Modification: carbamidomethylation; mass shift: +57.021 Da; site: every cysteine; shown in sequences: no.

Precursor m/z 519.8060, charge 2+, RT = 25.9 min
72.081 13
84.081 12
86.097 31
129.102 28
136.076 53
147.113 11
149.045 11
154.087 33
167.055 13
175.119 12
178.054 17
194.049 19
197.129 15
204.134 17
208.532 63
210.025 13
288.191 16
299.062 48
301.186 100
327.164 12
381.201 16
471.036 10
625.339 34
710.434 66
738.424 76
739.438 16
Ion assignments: 147.11 -> y1, 204.13 -> y2, 301.19 -> y3, 625.34 -> b7, 738.42 -> b8, 129.10 -> y1-18, 710.43 -> a8, 72.08 -> immonium V, 84.08 -> immonium K-17, 86.10 -> immonium L/I
Best match: GRVPASGLPGK (confidence 90%)
PTMs: none
Elemental formula: C45H79N15O13
Explained intensity: 51%
Backbone bonds with an ion: 4 of 10
Order not shown by the fragments: G1-G7

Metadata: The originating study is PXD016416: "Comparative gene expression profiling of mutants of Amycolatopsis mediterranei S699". The biological source of the sample is Amycolatopsis mediterranei S699. Conditions of this sample: material: cells. The proteins had been digested by trypsin. Recorded on Q Exactive.